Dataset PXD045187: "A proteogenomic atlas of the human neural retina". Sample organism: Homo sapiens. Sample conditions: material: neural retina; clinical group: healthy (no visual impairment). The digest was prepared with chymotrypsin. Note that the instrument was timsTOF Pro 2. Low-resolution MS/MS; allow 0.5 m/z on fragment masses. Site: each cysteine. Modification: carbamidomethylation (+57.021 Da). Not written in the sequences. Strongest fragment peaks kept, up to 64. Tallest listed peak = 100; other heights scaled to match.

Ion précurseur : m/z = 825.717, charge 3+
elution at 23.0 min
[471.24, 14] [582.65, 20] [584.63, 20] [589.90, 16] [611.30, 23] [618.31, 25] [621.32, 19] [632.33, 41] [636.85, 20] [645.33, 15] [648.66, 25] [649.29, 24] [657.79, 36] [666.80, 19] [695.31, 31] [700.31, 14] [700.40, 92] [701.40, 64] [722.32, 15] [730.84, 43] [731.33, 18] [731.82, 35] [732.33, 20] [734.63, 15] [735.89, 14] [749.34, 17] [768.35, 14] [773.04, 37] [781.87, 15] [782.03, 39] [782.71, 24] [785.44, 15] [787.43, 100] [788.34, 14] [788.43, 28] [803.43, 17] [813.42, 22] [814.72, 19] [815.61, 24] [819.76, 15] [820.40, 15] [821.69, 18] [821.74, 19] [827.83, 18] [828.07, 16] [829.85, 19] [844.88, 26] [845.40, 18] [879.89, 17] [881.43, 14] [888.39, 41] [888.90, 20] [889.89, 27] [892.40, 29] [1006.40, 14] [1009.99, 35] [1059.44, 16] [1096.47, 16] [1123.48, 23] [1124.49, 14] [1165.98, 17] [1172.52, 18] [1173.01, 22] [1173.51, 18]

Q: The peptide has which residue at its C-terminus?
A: L/I = leucine or isoleucine.

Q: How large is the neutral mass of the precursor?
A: A neutral mass of 2474.129 Da follows from (m/z − 1.00728) × 3.

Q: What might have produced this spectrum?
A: KETCVSGEDPTQGADLSPDEKVL
Confidence: secure, 99%
Could also be: nothing close

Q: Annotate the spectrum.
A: 700.40 y(6)+, 787.43 y(7)+, 618.31 b(5)+, 1006.40 b(9)+, 666.80 b(12)++, 695.31 b(13)++, 730.84 b(14)++, 844.88 b(16)++, 888.39 b(17)++, 1172.52 b(22)++, 782.03 b(22)+++, 471.24 y(4)-NH3+, 657.79 b(12)-H2O++, 1059.44 b(20)++ or y(20)++

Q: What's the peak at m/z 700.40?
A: m/z 700.40 is labelled y(6)+, which refers to the last 6 residues (PDEKVL), charge 1+.

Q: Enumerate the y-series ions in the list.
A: y6 and y7.